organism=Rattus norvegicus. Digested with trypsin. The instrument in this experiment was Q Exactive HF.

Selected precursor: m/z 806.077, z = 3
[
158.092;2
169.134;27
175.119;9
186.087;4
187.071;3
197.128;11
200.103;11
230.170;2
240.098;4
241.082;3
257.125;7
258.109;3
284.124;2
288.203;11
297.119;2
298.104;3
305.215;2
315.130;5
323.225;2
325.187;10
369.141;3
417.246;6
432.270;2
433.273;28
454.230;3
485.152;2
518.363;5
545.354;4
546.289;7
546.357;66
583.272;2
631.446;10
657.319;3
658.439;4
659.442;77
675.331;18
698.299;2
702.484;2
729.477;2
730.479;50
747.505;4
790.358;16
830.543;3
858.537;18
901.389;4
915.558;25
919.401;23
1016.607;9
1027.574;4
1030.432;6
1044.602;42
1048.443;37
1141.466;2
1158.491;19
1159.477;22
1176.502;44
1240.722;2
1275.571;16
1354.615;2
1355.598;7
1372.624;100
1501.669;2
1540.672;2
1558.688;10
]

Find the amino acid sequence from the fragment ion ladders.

Neutral mass 2415.209 Da (precursor m/z 806.077, 3+).

Beginning at water plus a proton (19.018), read the y ions from the C-terminus:
y1 175.119: +156.101 = R
y2 288.203: +113.084 = L/I
y3 417.246: +129.043 = E
y4 546.289: +129.043 = E
y5 675.331: +129.042 = E
y6 790.358: +115.027 = D
y7 919.401: +129.043 = E
y8 1048.443: +129.042 = E
y9 1176.502: +128.059 = Q
y10 1275.571: +99.069 = V
y11 1372.624: +97.053 = P
y12 1501.669: +129.045 = E
y13 1558.688: +57.019 = G
Between the last y ion and the whole peptide (MH+): 857.53 = a stretch of undetermined residues

The b series goes from the N-terminus, and its starting value is a proton (1.007):
b1 433.273: +432.266 = Q with the terminal +304.21
b2 546.357: +113.084 = L/I
b3 659.442: +113.085 = L/I
b4 730.479: +71.037 = A
b5 858.537: +128.058 = Q
b6 915.558: +57.021 = G
b7 1044.602: +129.044 = E
b9 1240.722: +196.120 = a mass that would fit P + V

Peptide: [TMTpro]-QLIAQGEPVQEEDEEELR | calculated mass: 2415.209 Da. The mass differences alone cannot distinguish L from I.

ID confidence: firm, 99%
Explained peaks:
175.12  y1
288.20  y2
417.25  y3
546.29  y4
675.33  y5
790.36  y6
919.40  y7
1048.44  y8
1176.50  y9
1275.57  y10
1372.62  y11
1501.67  y12
1558.69  y13
433.27  b1
546.36  b2
659.44  b3
730.48  b4
858.54  b5
915.56  b6
1044.60  b7
1240.72  b9
158.09  y1-NH3
657.32  y5-H2O
901.39  y7-H2O
1030.43  y8-H2O
1158.49  y9-H2O
1159.48  y9-NH3
1354.62  y11-H2O
1355.60  y11-NH3
1540.67  y13-H2O
1027.57  b7-NH3
518.36  a2
631.45  a3
702.48  a4
830.54  a5
1016.61  a7
169.13  int(PV-CO)
186.09  int(QG)
187.07  int(GE)
197.13  int(PV)
200.10  int(AQ)
240.10  int(QE-H2O)
257.13  int(AQG)
258.11  int(QE)
284.12  int(GEP)
297.12  int(QGE-H2O)
315.13  int(QGE)
325.19  int(PVQ)
454.23  int(EPVQ)
583.27  int(PVQEE)
698.30  int(PVQEED)
305.22  cleaved tag